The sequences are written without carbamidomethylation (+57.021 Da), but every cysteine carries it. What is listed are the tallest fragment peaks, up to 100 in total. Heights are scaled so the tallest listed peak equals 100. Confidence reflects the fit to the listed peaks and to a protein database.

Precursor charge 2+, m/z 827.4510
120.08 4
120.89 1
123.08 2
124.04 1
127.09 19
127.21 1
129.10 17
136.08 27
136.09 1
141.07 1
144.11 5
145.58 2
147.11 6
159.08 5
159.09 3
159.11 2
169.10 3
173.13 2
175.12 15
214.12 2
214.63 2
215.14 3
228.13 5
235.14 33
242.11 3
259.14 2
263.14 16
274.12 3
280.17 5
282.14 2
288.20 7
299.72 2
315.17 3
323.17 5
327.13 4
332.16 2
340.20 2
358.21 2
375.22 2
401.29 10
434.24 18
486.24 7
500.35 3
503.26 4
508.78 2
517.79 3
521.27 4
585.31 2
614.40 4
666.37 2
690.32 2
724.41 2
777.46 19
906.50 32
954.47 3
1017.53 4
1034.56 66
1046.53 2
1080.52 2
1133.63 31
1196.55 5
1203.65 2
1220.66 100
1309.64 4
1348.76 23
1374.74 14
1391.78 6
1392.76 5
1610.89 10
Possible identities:
1. YVK(+43.01)SVQEYNVLLR	90%
Modifications: carbamylation on K3
Calculated mass: 1652.8886 Da
Precursor mass error: -0.7 ppm
Share of listed intensity explained: 70%
Backbone bonds with an ion: 11 of 12
Neutral mass: 1652.887 Da
Order taken from the database: Y1-V2
Fragment annotation: 136.08 immonium Y | 175.12 y1 | 214.12 internal NV | 228.13 internal VQ | 235.14 a2 | 259.14 internal K(+43.01)S | 263.14 b2 | 288.20 y2 | 315.17 internal SVQ | 340.20 internal VK(+43.01)S-H2O | 358.21 internal VK(+43.01)S | 401.29 y3 | 434.24 b3 | 500.35 y4 | 503.26 b4-H2O | 508.78 y8-H2O^2+ | 517.79 y8^2+ | 521.27 b4 | 614.40 y5 | 777.46 y6 | 906.50 y7 | 1017.53 y8-NH3 | 1034.56 y8 | 1133.63 y9 | 1220.66 y10 | 1374.74 y11-NH3

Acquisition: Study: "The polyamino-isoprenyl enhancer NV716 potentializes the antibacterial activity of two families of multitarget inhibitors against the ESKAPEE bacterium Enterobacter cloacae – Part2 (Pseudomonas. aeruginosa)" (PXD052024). Sample origin: Pseudomonas aeruginosa BWHPSA046. Sample details: strain: PAO1; material: total cell lysate; extract: streptavidin enrichment of desthiobiotin-clicked proteins. The digesting enzyme was trypsin. The instrument used was Q Exactive Plus. The peak lists were processed by MaxQuant, which moves fragments of known charge to their 1+ m/z.